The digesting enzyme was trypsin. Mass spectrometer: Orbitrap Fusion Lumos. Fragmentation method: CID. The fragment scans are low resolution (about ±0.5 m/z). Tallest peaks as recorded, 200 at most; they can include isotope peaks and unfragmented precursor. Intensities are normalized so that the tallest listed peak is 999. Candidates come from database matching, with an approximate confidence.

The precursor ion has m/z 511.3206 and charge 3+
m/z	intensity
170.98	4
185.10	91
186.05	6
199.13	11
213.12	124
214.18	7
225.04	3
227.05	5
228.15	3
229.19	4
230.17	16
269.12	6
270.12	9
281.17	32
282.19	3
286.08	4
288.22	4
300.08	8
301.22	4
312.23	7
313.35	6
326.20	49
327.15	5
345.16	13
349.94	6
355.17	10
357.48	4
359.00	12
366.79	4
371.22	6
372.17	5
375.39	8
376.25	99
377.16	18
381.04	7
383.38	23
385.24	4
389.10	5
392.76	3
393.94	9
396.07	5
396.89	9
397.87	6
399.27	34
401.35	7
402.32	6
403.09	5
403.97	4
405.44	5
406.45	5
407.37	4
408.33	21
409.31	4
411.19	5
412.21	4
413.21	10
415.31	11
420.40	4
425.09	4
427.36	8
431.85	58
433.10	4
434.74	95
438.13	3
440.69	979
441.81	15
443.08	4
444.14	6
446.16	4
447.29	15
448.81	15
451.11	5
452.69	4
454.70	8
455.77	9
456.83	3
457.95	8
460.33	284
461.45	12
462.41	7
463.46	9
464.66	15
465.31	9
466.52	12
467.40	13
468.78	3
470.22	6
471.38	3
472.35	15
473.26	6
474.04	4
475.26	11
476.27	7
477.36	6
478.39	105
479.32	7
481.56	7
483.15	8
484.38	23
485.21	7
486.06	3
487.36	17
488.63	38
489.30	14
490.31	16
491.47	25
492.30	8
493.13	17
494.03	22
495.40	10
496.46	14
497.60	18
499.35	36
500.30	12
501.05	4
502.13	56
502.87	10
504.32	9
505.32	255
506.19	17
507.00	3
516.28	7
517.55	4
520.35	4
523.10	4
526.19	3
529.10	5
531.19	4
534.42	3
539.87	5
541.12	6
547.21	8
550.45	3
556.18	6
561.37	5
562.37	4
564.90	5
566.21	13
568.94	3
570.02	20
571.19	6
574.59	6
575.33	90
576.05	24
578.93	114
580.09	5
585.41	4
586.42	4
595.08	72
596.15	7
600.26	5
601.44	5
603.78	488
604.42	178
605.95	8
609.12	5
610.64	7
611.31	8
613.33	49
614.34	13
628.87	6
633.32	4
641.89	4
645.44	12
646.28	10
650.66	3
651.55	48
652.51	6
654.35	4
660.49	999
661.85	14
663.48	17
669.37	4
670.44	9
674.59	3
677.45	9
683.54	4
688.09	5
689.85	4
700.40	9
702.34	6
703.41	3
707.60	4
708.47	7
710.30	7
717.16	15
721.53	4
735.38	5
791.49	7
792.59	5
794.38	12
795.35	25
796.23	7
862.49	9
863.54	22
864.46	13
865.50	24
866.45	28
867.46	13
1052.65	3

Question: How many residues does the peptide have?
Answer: It has 10 residues.

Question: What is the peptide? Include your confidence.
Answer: VLLGETGK(tmt)EK(tmt)
How sure: near certain

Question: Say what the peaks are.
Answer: 185.10: a2 | 213.12: b2 | 326.20: b3 | 376.25: y1 | 377.16: y1 13C | 383.38: b4 | 431.85: y3²⁺ | 434.74: y8-H2O³⁺ | 440.69: y8³⁺ | 460.33: y4²⁺ | 478.39: y9³⁺ | 505.32: y2 | 506.19: y2 13C | 575.33: y6²⁺ | 578.93: b9²⁺ | 603.78: y7²⁺ | 613.33: b6 | 614.34: b6 13C | 651.55: y8-H2O²⁺ | 660.49: y8²⁺